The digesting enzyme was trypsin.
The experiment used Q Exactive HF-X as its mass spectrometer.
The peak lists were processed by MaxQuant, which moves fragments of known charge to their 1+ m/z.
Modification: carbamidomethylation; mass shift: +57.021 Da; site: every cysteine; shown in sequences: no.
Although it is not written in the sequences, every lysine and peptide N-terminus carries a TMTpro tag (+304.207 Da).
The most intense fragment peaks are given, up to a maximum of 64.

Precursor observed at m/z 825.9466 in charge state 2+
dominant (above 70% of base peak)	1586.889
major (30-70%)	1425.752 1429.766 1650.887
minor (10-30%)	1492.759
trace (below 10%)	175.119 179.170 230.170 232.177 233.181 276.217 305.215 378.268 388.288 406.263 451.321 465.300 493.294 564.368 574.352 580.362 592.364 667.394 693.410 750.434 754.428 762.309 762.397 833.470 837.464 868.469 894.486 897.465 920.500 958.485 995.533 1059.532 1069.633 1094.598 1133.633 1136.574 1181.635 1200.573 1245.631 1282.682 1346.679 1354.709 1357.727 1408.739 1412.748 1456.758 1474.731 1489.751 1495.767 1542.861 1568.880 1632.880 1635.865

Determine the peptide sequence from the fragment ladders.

The neutral mass is 1649.879 Da for the 2+ precursor at m/z 825.9466.

With water plus a proton (19.018) as the starting point, the y ladder from the C-terminus reads:
y1 451.321: +432.303 = K(+304.21)
y2 580.362: +129.041 = E
y3 667.394: +87.032 = S
y4 754.428: +87.034 = S
y6 958.485: +204.057 = a gap that fits G + M(+15.99) (order open)
y7 1059.532: +101.047 = T
y(n) 1245.631: +186.099 = a gap that fits W, or S + V (order open)
The whole peptide (MH+) lies 405.25 above the last y ion, matching T with the terminal +304.21

From the N-terminus, the b series, with one proton (1.007) as its origin:
b1 406.263: +405.256 = T with the terminal +304.21
b2 493.294: +87.031 = S
b3 592.364: +99.070 = V
b4 693.410: +101.046 = T
b5 750.434: +57.024 = G
b6 897.465: +147.031 = M(+15.99)
b(n) 1200.573: +303.108 = an unassigned stretch
From the last b ion to the whole peptide (MH+ - H2O): 432.30 = K(+304.21)

The peptide matched here is TSVTGM[+15.9949]SSEK; its mass is calculated as 1649.879 Da.

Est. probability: 0.99
Assigned peaks: {"y1": 451.321, "y2": 580.362, "y3": 667.394, "y4": 754.428, "y6": 958.485, "y7": 1059.532, "y9": 1245.631, "b1": 406.263, "b2": 493.294, "b3": 592.364, "b4": 693.410, "b5": 750.434, "b6": 897.465, "b9": 1200.573, "y5-CH4SO": 837.464, "y6-CH4SO": 894.486, "y7-CH4SO": 995.533, "y8-CH4SO": 1094.598, "y9-CH4SO": 1181.635, "b3-H2O": 574.352, "b6-CH4SO": 833.470, "b7-CH4SO": 920.500, "b9-CH4SO": 1136.574, "a1": 378.268, "a2": 465.300, "a3": 564.368, "parent": 1650.887, "intact tag": 305.215}